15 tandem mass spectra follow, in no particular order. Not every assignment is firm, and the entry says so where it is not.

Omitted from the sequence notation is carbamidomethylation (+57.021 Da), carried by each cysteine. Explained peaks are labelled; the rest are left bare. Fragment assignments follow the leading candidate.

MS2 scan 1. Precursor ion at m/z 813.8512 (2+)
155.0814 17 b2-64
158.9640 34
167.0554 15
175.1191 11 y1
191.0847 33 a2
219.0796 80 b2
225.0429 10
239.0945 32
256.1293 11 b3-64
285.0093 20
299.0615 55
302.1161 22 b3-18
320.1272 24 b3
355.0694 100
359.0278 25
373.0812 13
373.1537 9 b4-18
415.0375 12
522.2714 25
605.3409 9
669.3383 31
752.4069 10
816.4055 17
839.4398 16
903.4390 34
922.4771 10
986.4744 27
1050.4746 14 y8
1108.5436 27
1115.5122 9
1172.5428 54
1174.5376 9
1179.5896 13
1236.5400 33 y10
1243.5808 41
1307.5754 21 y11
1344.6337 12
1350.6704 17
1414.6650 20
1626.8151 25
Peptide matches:
1. M[+15.9949]ATAGEM[+31.9898]SFFSMLR: 25%
2. M[+15.9949]ATAGEMSFFSM[+31.9898]LR: 15%
3. another sequence or form: 60%
The site of the modification is ambiguous.
Measured neutral mass: 1625.688 Da

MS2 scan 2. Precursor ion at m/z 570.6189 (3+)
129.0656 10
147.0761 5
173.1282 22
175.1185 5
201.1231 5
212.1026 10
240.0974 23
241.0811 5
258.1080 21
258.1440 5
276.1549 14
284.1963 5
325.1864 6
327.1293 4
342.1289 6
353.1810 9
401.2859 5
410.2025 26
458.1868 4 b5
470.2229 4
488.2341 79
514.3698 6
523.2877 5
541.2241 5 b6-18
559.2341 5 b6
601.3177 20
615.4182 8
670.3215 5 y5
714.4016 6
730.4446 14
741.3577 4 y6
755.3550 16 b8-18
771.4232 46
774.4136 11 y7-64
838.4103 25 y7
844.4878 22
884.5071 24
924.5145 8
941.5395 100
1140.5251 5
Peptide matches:
1. PGSTDTITVPAFQM[+15.9949]TK: 90%
Modifications: oxidation on M14
Calculated mass: 1708.8342 Da
Cleavages seen: 5 of 15
Measured neutral mass: 1708.835 Da

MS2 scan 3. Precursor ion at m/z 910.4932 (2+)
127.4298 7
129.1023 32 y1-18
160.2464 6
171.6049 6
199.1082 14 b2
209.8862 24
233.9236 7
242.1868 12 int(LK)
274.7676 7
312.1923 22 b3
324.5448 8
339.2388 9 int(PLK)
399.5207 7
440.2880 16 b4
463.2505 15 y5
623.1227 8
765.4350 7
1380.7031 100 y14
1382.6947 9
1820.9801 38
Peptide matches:
1. TPLKPTDVLSSAFGGTTK: 60%
2. another sequence or form: 40%
Measured neutral mass: 1818.972 Da

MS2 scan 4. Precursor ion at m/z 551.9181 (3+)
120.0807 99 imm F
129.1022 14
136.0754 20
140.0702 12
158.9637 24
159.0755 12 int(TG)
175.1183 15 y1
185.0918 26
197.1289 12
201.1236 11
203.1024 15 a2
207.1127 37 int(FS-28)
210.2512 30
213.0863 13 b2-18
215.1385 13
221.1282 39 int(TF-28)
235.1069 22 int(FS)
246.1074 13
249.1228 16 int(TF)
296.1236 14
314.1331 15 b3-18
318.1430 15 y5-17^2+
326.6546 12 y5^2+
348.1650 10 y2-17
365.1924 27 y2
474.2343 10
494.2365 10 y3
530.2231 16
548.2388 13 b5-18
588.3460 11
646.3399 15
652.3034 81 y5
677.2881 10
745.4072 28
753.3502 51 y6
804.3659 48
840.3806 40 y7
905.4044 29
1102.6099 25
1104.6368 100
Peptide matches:
1. ETTFSFTSTTGEW[+3.9949]R: 40%
2. another sequence or form: 60%
Measured neutral mass: 1652.732 Da

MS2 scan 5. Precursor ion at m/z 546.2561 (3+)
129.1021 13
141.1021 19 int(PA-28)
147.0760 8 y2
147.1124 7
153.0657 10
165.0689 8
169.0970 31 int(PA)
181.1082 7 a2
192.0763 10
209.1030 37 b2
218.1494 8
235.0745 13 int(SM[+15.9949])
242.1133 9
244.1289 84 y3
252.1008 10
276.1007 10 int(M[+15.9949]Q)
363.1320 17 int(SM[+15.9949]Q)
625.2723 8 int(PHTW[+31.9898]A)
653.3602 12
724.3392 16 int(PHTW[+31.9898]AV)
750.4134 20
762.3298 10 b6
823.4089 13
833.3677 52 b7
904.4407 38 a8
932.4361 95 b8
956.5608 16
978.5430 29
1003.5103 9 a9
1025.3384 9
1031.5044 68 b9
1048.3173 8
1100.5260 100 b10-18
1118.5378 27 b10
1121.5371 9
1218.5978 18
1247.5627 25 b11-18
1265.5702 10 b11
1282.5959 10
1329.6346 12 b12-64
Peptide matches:
1. AHPHTW[+31.9898]AVVSM[+15.9949]QPAG: 85%
2. another sequence or form: 15%
Modifications: dioxidation on W6 and oxidation on M11
Calculated mass: 1635.7464 Da
Cleavages seen: 9 of 14
Measured neutral mass: 1635.746 Da

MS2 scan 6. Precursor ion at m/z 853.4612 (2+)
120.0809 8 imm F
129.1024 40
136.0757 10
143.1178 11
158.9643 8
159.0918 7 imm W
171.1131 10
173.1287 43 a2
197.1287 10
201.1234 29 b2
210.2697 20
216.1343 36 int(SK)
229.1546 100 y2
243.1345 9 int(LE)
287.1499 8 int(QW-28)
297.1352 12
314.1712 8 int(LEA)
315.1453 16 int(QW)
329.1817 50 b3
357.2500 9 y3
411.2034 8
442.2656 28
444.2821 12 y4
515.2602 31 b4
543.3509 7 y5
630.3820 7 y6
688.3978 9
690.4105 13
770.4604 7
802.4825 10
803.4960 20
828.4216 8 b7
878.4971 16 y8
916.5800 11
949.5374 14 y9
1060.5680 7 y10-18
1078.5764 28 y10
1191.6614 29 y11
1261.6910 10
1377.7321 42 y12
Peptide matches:
1. SLQWLEAFTSVSKPL: 99%
Modifications: none
Calculated mass: 1704.9087 Da
Cleavages seen: 11 of 14
Measured neutral mass: 1704.908 Da

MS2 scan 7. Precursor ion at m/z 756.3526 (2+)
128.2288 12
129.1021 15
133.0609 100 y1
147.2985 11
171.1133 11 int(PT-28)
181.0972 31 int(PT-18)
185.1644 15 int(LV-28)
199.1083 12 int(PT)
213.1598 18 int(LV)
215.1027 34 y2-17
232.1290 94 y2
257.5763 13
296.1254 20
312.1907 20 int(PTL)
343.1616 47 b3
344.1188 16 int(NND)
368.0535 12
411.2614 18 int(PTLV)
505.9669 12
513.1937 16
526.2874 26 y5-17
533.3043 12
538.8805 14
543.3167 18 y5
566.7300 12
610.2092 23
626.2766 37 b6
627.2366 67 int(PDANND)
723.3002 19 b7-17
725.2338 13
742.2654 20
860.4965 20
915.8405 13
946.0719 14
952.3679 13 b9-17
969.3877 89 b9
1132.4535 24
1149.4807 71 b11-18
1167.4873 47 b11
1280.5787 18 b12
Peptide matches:
1. INDPDANNDPTLVN: 90%
Modifications: none
Calculated mass: 1510.6900 Da
Cleavages seen: 6 of 13
Measured neutral mass: 1510.691 Da

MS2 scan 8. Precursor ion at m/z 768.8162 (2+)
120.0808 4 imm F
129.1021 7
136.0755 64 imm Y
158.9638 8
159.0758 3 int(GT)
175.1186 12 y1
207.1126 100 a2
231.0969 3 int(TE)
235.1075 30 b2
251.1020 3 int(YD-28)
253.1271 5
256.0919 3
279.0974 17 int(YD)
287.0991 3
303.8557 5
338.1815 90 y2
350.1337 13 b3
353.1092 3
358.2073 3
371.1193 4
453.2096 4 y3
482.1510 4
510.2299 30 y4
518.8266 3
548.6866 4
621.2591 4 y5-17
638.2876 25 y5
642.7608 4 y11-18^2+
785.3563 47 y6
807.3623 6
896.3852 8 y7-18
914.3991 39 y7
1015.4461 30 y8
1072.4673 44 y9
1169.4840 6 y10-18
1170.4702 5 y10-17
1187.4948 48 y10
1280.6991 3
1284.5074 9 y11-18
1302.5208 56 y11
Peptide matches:
1. AYDN[+0.9840]GTEFQGDYR: 90%
Modifications: deamidation on N4
Calculated mass: 1535.6165 Da
Cleavages seen: 11 of 12
Measured neutral mass: 1535.618 Da

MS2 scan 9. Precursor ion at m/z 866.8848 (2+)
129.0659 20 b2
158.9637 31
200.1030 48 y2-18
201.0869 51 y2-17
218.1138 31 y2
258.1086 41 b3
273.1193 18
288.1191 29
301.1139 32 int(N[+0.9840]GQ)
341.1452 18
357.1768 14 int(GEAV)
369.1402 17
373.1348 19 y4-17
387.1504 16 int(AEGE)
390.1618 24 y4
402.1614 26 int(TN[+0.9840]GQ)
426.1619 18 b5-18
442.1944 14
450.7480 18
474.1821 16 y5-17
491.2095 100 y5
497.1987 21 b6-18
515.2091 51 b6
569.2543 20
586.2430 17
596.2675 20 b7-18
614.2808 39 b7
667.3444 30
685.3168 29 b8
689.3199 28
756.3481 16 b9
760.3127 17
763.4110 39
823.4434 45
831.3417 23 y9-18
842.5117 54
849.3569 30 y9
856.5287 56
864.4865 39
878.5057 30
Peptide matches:
1. GAEGEAVAAQTGAETN[+0.9840]GQA: 90%
Modifications: deamidation on N16
Calculated mass: 1731.7548 Da
Cleavages seen: 10 of 18
Measured neutral mass: 1731.755 Da

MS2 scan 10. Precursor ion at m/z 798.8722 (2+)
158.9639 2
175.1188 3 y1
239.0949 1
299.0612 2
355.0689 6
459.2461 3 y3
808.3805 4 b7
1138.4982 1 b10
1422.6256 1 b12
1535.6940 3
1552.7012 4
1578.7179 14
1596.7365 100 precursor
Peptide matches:
1. AIQTEKDSNEHFR + a sodium ion in place of a proton (+21.982 Da) (site open): 40%
2. another sequence or form: 60%
Measured neutral mass: 1595.730 Da

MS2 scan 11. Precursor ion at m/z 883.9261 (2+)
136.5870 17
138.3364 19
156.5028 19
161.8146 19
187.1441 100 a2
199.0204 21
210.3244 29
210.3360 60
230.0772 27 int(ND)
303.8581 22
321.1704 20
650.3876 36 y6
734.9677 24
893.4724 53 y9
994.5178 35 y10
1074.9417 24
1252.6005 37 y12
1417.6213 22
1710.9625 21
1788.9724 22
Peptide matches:
1. TINDAEETGADTGVFVK: 90%
Modifications: none
Calculated mass: 1765.8370 Da
Cleavages seen: 4 of 16
Measured neutral mass: 1765.838 Da

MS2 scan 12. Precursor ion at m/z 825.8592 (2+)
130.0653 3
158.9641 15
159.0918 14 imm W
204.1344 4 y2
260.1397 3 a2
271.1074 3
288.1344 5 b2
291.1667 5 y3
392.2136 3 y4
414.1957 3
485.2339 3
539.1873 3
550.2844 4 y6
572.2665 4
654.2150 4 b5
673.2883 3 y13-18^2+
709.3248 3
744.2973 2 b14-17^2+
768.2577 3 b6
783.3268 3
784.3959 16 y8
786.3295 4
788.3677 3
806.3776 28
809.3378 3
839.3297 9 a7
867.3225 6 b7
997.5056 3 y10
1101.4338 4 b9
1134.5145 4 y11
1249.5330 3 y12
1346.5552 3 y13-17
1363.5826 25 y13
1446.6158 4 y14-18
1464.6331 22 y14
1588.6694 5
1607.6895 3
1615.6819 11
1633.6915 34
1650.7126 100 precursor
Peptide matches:
1. WTNDDNVPHSATSGK with a sodium ion in place of a proton (+21.982 Da); the site is not settled: 90%
Measured neutral mass: 1649.704 Da

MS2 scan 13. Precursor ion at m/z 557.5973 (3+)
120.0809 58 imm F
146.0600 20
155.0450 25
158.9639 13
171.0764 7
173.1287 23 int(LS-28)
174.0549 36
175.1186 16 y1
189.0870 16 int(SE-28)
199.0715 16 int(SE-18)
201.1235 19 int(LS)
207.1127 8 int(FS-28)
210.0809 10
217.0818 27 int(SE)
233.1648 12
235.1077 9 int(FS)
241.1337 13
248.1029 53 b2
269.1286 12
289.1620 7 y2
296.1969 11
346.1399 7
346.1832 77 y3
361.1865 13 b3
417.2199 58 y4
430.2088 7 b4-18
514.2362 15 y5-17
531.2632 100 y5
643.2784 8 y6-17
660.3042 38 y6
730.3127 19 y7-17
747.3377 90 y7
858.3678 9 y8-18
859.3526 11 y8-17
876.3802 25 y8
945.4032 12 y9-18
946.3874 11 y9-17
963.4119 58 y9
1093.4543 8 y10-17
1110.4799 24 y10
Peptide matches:
1. GW[+3.9949]LSLFSESENAGNR: 90%
Modifications: oxidation to kynurenine on W2
Calculated mass: 1669.7696 Da
Cleavages seen: 12 of 14
Measured neutral mass: 1669.770 Da

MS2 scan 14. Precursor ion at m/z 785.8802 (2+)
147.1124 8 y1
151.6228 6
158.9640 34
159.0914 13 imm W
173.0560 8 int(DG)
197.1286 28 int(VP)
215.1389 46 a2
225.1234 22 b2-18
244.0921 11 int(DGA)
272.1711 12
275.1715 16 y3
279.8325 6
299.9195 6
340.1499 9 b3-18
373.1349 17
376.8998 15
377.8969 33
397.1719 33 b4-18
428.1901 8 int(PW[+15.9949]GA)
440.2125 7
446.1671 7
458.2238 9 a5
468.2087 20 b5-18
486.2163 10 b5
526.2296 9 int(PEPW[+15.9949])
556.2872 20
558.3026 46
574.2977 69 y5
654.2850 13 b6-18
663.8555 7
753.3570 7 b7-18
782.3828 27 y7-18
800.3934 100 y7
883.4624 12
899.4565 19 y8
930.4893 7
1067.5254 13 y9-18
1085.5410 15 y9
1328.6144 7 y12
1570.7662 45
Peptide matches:
1. EIDGAWVPEPW[+15.9949]GAK: 60%
2. EIDGAWVPEP[+15.9949]WGAK: 10%
3. another sequence or form: 30%
The site of the modification is ambiguous.
Measured neutral mass: 1569.746 Da

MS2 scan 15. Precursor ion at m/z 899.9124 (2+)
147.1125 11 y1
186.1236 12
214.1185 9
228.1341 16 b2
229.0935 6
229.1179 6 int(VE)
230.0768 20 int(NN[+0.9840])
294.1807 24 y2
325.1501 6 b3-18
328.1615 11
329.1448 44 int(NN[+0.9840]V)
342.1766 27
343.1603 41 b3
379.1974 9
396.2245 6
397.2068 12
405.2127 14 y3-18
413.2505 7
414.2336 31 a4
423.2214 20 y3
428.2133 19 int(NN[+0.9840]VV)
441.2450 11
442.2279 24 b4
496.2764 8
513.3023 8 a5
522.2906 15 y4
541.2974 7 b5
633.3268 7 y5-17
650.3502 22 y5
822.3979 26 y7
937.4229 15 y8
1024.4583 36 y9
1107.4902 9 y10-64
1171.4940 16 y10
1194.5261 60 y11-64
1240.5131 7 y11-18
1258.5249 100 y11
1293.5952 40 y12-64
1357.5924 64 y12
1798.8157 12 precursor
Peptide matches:
1. INN[+0.9840]VVSM[+15.9949]SDGDQVEFK: 55%
2. IN[+0.9840]NVVSM[+15.9949]SDGDQVEFK: 40%
The site of the modification is ambiguous.
Measured neutral mass: 1797.810 Da

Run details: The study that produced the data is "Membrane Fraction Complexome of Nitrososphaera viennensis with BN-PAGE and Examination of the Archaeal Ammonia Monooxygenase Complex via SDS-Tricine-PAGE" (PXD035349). Material from Nitrososphaera viennensis EN76 was analysed. For digestion, trypsin was used. The measurements were made on Q Exactive HF. Fragment peaks have been charge-reduced to 1+ wherever their charge could be determined.